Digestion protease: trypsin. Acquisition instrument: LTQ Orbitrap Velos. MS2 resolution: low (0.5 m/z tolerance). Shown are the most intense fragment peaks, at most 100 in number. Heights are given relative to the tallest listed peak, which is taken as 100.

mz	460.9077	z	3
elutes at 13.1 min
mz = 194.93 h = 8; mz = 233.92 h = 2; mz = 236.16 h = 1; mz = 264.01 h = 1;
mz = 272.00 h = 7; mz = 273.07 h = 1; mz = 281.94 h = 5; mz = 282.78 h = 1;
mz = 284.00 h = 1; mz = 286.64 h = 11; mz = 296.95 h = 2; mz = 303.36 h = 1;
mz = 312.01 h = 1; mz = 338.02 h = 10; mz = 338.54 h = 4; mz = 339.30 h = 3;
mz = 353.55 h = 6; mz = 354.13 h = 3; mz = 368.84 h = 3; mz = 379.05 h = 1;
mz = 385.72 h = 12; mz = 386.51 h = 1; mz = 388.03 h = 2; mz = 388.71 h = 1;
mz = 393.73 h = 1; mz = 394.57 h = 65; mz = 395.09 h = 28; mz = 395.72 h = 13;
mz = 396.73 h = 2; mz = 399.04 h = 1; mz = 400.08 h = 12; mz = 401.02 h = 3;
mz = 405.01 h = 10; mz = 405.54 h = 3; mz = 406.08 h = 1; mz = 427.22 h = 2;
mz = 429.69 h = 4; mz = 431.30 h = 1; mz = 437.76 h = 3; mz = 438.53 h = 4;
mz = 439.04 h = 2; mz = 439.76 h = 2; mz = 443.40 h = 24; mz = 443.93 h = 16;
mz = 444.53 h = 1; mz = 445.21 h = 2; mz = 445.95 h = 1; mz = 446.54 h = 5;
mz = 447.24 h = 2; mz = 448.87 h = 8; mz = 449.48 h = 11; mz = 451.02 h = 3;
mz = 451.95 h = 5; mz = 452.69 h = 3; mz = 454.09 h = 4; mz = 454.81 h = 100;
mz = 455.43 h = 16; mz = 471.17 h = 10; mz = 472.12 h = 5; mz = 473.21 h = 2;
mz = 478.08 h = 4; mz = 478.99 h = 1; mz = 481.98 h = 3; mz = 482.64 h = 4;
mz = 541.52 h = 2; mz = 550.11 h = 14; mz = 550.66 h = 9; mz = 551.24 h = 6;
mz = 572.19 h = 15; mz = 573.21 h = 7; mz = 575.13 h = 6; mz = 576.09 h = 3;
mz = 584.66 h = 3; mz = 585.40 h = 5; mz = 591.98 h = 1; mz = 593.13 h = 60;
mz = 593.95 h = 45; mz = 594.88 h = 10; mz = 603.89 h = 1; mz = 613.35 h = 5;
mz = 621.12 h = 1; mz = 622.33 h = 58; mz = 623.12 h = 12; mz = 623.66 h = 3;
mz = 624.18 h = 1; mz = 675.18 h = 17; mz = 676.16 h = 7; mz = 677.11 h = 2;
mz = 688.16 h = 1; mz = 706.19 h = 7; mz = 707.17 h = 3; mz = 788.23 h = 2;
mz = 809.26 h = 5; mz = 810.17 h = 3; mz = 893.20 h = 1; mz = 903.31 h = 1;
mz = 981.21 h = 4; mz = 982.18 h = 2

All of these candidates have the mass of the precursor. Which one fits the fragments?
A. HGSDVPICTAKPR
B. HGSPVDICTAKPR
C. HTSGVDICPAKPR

B = HGSPVDICTAKPR. b and y ions that find a matching peak: 26 for A, 28 for B and 10 for C.

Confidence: 0.99
Peak assignments:
272.00,y2+
400.08,y3+
471.17,y4+
572.19,y5+
286.64,y5++
675.18,y6+
338.02,y6++
394.57,y7++
550.11,y10++
622.33,y12++
194.93,b2+
281.94,b3+
478.08,b5+
593.13,b6+
706.19,b7+
353.55,b7++
809.26,b8+
405.01,b8++
981.21,b10+
385.72,y7-H2O++
575.13,b6-H2O+
454.81,parent-H2O+++
401.02,y3+ isotope
478.99,b5+ isotope
573.21,y5+ isotope
576.09,b6-H2O+ isotope
676.16,y6+ isotope
707.17,b7+ isotope
810.17,b8+ isotope
982.18,b10+ isotope